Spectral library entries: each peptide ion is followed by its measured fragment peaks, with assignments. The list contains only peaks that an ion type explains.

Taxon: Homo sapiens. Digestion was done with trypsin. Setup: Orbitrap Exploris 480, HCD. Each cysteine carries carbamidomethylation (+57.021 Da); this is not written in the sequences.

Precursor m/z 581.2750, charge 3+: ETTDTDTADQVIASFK
m/z:120.081 y:85 id:F immonium | m/z:129.103 y:25 id:y1-H2O | m/z:130.086 y:16 id:y1-NH3 | m/z:147.113 y:39 id:y1 | m/z:159.077 y:14 id:int AS | m/z:173.092 y:14 id:int TA | m/z:185.129 y:11 id:int IA | m/z:185.165 y:21 id:int VI-CO |
m/z:187.071 y:11 id:int AD | m/z:199.072 y:14 id:int TD-H2O | m/z:203.103 y:12 id:a2 | m/z:213.087 y:18 id:b2-H2O | m/z:213.159 y:11 id:int VI | m/z:217.080 y:37 id:int TD | m/z:244.093 y:32 id:int DQ | m/z:294.181 y:43 id:y2 |
m/z:300.119 y:15 id:int TTD-H2O | m/z:318.131 y:14 id:int TTD | m/z:343.162 y:13 id:int DQV | m/z:381.214 y:36 id:y3 | m/z:387.731 y:13 id:y7-H2O++ | m/z:388.226 y:8 id:y7-NH3++ | m/z:429.165 y:16 id:b4-H2O | m/z:433.158 y:10 id:int TDTD |
m/z:452.250 y:83 id:y4 | m/z:530.209 y:25 id:b5-H2O | m/z:565.334 y:100 id:y5 | m/z:645.239 y:9 id:b6-H2O | m/z:663.241 y:10 id:b6 | m/z:664.400 y:54 id:y6 | m/z:746.289 y:21 id:b7-H2O | m/z:764.305 y:9 id:b7 |
m/z:775.435 y:24 id:y7-NH3 | m/z:792.458 y:16 id:y7 | m/z:907.486 y:35 id:y8 | m/z:978.525 y:13 id:y9
Confidence in the match: confident, 99%

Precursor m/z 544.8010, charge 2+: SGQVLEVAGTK
m/z:117.066 y:18 id:a2 | m/z:129.103 y:22 id:y1-H2O | m/z:145.061 y:53 id:b2 | m/z:147.113 y:21 id:y1 | m/z:245.126 y:9 id:a3 | m/z:248.162 y:10 id:y2 | m/z:273.120 y:78 id:b3 | m/z:305.182 y:28 id:y3 |
m/z:342.203 y:21 id:int VLE | m/z:372.187 y:15 id:b4 | m/z:376.221 y:39 id:y4 | m/z:463.769 y:12 id:y9-H2O++ | m/z:475.288 y:33 id:y5 | m/z:586.324 y:17 id:y6-H2O | m/z:604.325 y:36 id:y6 | m/z:717.414 y:100 id:y7 |
m/z:816.479 y:42 id:y8
Confidence in the match: confident, 99%

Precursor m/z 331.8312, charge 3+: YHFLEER
m/z:110.071 y:25 id:H immonium | m/z:112.086 y:10 id:R-NH3 immonium | m/z:120.081 y:44 id:F immonium | m/z:136.075 y:39 id:Y immonium | m/z:158.092 y:19 id:y1-NH3 | m/z:175.119 y:65 id:y1 | m/z:273.136 y:14 id:a2 | m/z:286.151 y:21 id:y2-H2O |
m/z:301.129 y:100 id:b2 | m/z:304.161 y:49 id:y2 | m/z:415.192 y:42 id:y3-H2O | m/z:433.203 y:45 id:y3 | m/z:448.197 y:93 id:b3
Confidence in the match: confident, 99%

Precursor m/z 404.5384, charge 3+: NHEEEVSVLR
m/z:110.071 y:9 id:H immonium | m/z:158.093 y:5 id:y1-NH3 | m/z:159.113 y:19 id:int VS-CO | m/z:175.119 y:37 id:y1 | m/z:187.108 y:8 id:int VS | m/z:235.081 y:9 id:b2-NH3 | m/z:252.109 y:32 id:b2 | m/z:271.177 y:13 id:y2-NH3 |
m/z:288.203 y:33 id:y2 | m/z:364.128 y:4 id:b3-NH3 | m/z:381.152 y:16 id:b3 | m/z:387.272 y:20 id:y3 | m/z:474.304 y:100 id:y4 | m/z:493.169 y:5 id:b4-NH3 | m/z:510.193 y:26 id:b4 | m/z:573.375 y:12 id:y5 |
m/z:611.245 y:6 id:a5 | m/z:621.228 y:3 id:b5-H2O | m/z:622.214 y:8 id:b5-NH3 | m/z:639.237 y:47 id:b5 | m/z:738.306 y:4 id:b6
Confidence in the match: confident, 99%

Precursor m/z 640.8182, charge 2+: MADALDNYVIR
m/z:136.076 y:59 id:Y immonium | m/z:175.090 y:70 id:a2 | m/z:175.119 y:45 id:y1 | m/z:187.072 y:17 id:int AD | m/z:203.085 y:46 id:b2 | m/z:258.110 y:22 id:int ADA | m/z:288.202 y:19 id:y2 | m/z:318.111 y:52 id:b3 |
m/z:387.271 y:24 id:y3 | m/z:664.382 y:50 id:y5 | m/z:779.403 y:100 id:y6 | m/z:892.494 y:58 id:y7 | m/z:963.524 y:43 id:y8 | m/z:1078.548 y:74 id:y9 | m/z:1149.584 y:48 id:y10
Confidence in the match: confident, 99%